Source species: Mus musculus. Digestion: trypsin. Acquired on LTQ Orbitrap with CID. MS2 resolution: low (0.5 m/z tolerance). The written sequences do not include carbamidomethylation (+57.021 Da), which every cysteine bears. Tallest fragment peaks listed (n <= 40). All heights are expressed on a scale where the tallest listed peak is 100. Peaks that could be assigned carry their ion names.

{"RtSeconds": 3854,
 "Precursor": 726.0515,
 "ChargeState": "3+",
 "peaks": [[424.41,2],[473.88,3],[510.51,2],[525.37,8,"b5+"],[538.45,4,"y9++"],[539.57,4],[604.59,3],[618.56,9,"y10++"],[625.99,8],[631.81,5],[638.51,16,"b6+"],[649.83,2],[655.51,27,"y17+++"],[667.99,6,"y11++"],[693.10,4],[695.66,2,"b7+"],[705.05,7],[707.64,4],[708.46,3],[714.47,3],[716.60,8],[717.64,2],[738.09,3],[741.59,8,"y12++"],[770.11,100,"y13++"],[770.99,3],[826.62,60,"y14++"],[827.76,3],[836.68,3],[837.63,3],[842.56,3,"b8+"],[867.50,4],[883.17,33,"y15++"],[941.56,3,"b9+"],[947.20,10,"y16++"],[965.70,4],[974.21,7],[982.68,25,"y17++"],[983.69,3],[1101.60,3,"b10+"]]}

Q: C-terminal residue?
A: Asparagine, symbol N.

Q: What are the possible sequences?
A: VLAQLLGM[Oxidation]VCEVRPQVHPN
Probability: 99%